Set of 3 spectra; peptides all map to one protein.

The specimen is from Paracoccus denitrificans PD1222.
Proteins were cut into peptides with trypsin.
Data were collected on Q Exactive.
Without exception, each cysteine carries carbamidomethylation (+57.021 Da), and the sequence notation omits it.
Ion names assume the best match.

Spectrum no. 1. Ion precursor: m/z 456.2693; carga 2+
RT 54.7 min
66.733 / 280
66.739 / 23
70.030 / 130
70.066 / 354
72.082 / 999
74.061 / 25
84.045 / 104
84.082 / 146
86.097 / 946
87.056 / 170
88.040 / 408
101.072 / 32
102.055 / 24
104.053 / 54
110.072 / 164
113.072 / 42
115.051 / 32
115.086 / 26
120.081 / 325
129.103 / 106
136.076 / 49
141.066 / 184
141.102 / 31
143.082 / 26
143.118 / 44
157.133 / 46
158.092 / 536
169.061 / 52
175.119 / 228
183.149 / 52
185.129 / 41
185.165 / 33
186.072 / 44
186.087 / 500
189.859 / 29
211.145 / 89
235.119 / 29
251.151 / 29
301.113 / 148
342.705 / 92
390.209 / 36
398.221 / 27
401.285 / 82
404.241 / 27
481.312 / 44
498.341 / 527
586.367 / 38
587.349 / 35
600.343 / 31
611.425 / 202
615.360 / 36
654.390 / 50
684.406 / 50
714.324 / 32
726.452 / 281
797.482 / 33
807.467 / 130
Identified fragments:
y1	175.119
y3	401.285
y4	498.341
y5	611.425
y6	726.452
y7	797.482
b2	186.087
b3	301.113
y4-NH3	481.312
b2-NH3	169.061
a1	87.056
a2	158.092
int(LP-CO)	183.149
int(LP)	211.145
imm. P	70.066
imm. L/I	86.097
imm. D	88.040
Peptide: NADLPIIR
Est. probability: 99%

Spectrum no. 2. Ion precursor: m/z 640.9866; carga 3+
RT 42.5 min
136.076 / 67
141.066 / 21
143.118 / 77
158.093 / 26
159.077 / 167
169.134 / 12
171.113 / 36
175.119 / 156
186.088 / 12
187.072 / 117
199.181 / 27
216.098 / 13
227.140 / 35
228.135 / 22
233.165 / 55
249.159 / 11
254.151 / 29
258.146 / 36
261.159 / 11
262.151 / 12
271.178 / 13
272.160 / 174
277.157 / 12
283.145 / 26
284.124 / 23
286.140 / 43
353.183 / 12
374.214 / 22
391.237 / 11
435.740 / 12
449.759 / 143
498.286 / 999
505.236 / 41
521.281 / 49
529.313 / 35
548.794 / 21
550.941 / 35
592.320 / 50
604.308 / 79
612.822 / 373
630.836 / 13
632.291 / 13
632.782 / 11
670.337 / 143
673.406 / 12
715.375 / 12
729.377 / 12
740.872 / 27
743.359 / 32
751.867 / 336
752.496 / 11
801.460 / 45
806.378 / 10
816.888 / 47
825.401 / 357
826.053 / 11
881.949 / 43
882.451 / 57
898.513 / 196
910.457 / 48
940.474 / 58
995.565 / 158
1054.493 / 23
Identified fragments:
y1	175.119
y3	374.214
y4	521.281
y5	592.320
y6	729.377
y8	940.474
y9²⁺	548.794
y10²⁺	612.822
y11²⁺	670.337
y12²⁺	751.867
y13²⁺	825.401
y14²⁺	881.949
y15²⁺	910.457
b2	159.077
b3	272.160
y1-NH3	158.093
y10-NH3²⁺	604.308
y12-NH3²⁺	743.359
y13-NH3²⁺	816.888
b2-H2O	141.066
b3-H2O	254.151
int(GL-CO)	143.118
int(GL)	171.113
int(LF-CO)	233.165
int(LF)	261.159
imm. Y	136.076
y14²⁺+i	882.451
Peptide: TGLFYDQRPNHAFAQR
Est. probability: 99%
Likely also present: GEVPPGASLQVAR (2+), giving b2 187.072, b3 286.140, y8 801.460, y9 898.513, y10 995.565

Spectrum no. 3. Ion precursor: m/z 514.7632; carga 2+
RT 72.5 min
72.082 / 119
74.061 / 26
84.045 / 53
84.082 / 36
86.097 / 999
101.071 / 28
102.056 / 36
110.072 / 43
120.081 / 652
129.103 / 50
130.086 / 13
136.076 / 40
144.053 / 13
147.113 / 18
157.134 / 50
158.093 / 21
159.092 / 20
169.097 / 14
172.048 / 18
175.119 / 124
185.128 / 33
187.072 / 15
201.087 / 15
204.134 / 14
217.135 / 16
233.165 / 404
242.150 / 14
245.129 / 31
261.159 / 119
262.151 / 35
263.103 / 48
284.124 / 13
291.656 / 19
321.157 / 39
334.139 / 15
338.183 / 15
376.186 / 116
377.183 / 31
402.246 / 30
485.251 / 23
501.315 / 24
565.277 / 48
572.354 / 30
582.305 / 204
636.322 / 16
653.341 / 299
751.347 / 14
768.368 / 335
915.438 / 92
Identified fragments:
y1	175.119
y2	338.183
y3	485.251
y4	582.305
y4²⁺	291.656
y5	653.341
y6	768.368
y7	915.438
b2	261.159
b3	376.186
y1-NH3	158.093
y2-NH3	321.157
y4-NH3	565.277
y6-NH3	751.347
a2	233.165
int(AP)	169.097
int(DA)	187.072
int(PF-CO)	217.135
int(PF)	245.129
int(FD)	263.103
int(DAP)	284.124
int(FDA)	334.139
imm. L/I	86.097
imm. F	120.081
imm. Y	136.076
Peptide: LFDAPFYR
Est. probability: 99%

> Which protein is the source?
SAM-dependent methyltransferase (Pden_1954, A1B3F2).

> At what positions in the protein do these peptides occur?
NADLPIIR (2-9), LFDAPFYR (99-106), TGLFYDQRPNHAFAQR (204-219).

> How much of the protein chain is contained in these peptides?
Coverage = 32/398 residues = 8%.